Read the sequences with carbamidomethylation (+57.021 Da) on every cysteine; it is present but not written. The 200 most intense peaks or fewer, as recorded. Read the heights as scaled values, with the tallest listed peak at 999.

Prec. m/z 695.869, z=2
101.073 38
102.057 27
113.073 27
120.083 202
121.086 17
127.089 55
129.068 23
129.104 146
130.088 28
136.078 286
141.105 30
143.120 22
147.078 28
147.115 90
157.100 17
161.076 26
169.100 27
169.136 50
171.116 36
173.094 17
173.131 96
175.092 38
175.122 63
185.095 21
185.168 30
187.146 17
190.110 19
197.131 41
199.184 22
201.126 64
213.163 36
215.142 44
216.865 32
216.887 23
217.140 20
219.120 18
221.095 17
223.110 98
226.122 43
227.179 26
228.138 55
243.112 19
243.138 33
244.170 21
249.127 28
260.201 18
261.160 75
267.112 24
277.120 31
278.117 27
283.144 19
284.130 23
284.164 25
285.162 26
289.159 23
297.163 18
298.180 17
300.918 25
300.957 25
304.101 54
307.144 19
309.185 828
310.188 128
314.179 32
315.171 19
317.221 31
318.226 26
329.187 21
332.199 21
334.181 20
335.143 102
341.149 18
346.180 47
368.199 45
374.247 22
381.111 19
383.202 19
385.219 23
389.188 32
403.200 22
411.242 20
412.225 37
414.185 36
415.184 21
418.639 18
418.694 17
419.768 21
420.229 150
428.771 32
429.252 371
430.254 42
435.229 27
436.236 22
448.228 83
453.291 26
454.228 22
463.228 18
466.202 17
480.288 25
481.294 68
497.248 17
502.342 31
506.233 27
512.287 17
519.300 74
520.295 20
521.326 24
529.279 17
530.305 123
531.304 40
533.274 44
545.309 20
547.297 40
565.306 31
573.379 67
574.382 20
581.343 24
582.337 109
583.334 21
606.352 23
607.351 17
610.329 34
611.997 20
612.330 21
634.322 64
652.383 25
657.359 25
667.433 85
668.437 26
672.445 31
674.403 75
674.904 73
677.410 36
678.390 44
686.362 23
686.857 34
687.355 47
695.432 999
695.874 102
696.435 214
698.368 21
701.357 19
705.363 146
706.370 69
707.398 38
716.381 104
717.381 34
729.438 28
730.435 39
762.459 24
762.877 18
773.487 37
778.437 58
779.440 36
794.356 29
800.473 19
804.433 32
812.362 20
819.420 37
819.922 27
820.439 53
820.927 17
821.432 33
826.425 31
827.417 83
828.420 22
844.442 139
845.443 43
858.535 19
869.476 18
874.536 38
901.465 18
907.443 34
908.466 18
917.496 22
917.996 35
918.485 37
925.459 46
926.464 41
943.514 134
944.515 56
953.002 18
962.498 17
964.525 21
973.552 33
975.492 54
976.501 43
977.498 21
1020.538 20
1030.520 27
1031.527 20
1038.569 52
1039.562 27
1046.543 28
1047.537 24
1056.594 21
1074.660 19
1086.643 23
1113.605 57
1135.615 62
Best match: GGYGLVQWTPANK
Chance of being right: 0.99
Lower-ranked matches: none
Chemical formula: C64H95N17O18
Calculated monoisotopic mass: 1389.7041 Da
Explained intensity: 27%
Protein match: Phage tail tip lysozyme (RAK27_08505, A0AAW9JQF9)
Location: 53-65
Taxon: Carnobacterium maltaromaticum
Precursor neutral mass: 1389.723 Da
Labelled peaks: imm. Q (101.073), y1-H2O (129.104), y1-NH3 (130.088), imm. Y (136.078), y1 (147.115), y2 (261.160), b3 (278.117), internal PAN (283.144), a4 (307.144), y3-NH3 (315.171), y3 (332.199), internal YGL (334.181), b4 (335.143), y4-H2O (411.242), y4-NH3 (412.225), a5 (420.229), y4 (429.252), y4+i (430.254), b5 (448.228), y5-H2O (512.287), a6 (519.300), y9-NH3^2 (520.295), b6-H2O (529.279), y5 (530.305), y5+i (531.304), b6 (547.297), precursor-H2O^2 (686.857), precursor-NH3^2 (687.355), precursor^2 (695.874), y6-H2O (698.368), y6 (716.381), y6+i (717.381), y7-H2O (826.425), y7-NH3 (827.417), y7-NH3+i (828.420), y7 (844.442), y7+i (845.443), y8 (943.514), y8+i (944.515), b9 (962.498), y9 (1056.594)
Probably mixed in: EHFPEATLIAGNVATGEATR [z=3] - y1 (175.122), b2 (267.112), b3 (414.185), y5 (533.274), y6 (634.322), y7 (705.363), y8 (804.433), b8 (925.459), y11 (1046.543)

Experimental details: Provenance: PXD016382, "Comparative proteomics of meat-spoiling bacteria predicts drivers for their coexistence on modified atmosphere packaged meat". Recorded for this sample: material: bacterial cells; medium: meat simulation medium; time: exponential growth phase. Digestion of the proteins employed trypsin. Fragmentation was carried out by HCD, with Q Exactive HF-X as the instrument.